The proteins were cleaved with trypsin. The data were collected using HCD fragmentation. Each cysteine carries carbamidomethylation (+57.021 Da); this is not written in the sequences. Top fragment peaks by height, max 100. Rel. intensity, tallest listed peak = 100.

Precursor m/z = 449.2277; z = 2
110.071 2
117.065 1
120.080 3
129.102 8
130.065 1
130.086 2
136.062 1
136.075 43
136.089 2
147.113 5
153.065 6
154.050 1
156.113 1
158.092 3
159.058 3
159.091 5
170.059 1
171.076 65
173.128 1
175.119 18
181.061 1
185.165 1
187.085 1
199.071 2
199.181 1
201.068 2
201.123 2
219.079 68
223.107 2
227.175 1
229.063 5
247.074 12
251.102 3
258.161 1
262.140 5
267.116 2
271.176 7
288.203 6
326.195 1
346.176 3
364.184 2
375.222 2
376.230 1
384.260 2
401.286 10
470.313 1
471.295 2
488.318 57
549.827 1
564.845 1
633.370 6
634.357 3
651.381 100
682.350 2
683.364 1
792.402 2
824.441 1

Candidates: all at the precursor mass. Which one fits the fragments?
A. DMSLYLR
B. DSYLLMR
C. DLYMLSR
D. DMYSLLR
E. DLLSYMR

D, DMYSLLR.

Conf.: 0.99
Ion assignments: 175.119 (y1) | 288.203 (y2) | 401.286 (y3) | 488.318 (y4) | 651.381 (y5) | 326.195 (y5^2+) | 247.074 (b2) | 158.092 (y1-17) | 271.176 (y2-17) | 384.260 (y3-17) | 470.313 (y4-18) | 471.295 (y4-17) | 633.370 (y5-18) | 634.357 (y5-17) | 229.063 (b2-18) | 219.079 (a2) | 173.128 (SL-28 internal) | 199.181 (LL-28 internal) | 201.123 (SL internal) | 223.107 (YS-28 internal) | 227.175 (LL internal) | 251.102 (YS internal) | 346.176 (YSL-18 internal) | 364.184 (YSL internal) | 136.075 (immonium Y)